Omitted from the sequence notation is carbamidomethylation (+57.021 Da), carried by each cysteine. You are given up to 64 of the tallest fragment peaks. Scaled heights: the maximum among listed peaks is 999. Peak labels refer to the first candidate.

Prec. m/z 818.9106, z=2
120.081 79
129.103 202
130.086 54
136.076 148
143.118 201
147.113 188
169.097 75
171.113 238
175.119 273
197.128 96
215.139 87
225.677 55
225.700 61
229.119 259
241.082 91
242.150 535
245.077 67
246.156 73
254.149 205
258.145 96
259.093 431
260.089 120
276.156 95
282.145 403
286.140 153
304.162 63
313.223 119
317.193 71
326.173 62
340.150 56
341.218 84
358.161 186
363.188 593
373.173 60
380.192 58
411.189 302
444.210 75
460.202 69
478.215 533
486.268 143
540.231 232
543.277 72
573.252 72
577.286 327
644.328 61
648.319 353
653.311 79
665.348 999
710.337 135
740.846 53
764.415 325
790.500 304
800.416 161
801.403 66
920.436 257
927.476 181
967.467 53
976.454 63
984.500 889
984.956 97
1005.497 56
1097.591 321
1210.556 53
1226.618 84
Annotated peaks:
175.119	y1 +R
246.156	y2 +A
317.193	y3 +A
665.348	y6 +PNH
764.415	y7 +V
927.476	y8 +Y
984.500	y9 +G
1097.591	y10 +L
1226.618	y11 +E
282.145	b3 +[-17.0265]-QAV
411.189	b4 +E
540.231	b5 +E
653.311	b6 +L
710.337	b7 +G
648.319	y6-NH3
967.467	y9-NH3
254.149	a3
143.118	int(AV-CO)
171.113	int(AV)
197.128	int(VP)
229.119	int(VE)
241.082	int(EE-H2O)
259.093	int(EE)
340.150	int(VEE-H2O)
358.161	int(VEE)
136.076	Imm-Y
Likeliest peptide: [-17.0265]-QAVEELGYVPNHAAR
Estimated probability: 99%
PTMs: cyclisation to pyroglutamate on the N-terminus; Precursor mass error: +3.7 ppm; Explained intensity: 55%; Backbone bonds with an ion: 10 of 14; Stretches of unproven order: Q1-V3, P10-H12

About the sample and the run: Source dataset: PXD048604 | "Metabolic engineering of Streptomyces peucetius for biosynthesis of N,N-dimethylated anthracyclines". The biological source of the sample is Streptomyces peucetius subsp. caesius. Enzyme: trypsin. Instrument: Q Exactive HF; fragmentation: HCD.